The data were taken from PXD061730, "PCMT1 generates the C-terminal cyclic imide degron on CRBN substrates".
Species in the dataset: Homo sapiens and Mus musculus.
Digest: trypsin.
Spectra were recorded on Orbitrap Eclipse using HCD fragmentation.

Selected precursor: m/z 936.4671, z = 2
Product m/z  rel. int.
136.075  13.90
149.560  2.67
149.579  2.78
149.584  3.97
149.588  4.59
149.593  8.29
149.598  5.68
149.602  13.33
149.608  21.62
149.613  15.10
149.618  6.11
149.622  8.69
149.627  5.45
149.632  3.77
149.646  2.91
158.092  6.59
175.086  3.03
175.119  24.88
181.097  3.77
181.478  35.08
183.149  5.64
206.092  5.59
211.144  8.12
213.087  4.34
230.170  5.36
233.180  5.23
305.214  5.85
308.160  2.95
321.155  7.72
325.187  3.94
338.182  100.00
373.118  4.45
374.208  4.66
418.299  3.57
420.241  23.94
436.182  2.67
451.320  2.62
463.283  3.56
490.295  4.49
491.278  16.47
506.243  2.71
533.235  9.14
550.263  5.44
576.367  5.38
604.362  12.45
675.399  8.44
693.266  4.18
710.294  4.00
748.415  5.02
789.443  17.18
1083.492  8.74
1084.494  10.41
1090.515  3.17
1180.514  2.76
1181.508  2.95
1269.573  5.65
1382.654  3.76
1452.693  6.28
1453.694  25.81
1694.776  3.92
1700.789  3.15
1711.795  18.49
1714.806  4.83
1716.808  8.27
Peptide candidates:
1. [TMTpro]-N[Deamidated]ALANPLYC[Carbamidomethyl]PDYR 0.99
Chemical formula: C77[13C]7H127N19[15N]2O25S; Monoisotopic mass: 1870.9208 Da; Measured neutral mass: 1870.920 Da
Annotated peaks: 136.075 imm Y, 158.092 y1-NH3, 175.119 y1, 183.149 internal PL-CO, 211.144 internal PL, 213.087 internal PD, 305.214 tag ion, 321.155 y2-NH3, 325.187 internal NPL, 338.182 y2, 373.118 internal C[Carbamidomethyl]PD, 374.208 internal PLY, 420.241 b1, 436.182 y3-NH3, 463.283 a2, 491.278 b2, 533.235 y4-NH3, 550.263 y4, 576.367 a3, 604.362 b3, 675.399 b4, 693.266 y5-NH3, 710.294 y5, 789.443 b5, 1083.492 y8, 1084.494 y8 iso1, 1180.514 y9-NH3, 1181.508 y9-NH3 iso1, 1452.693 y12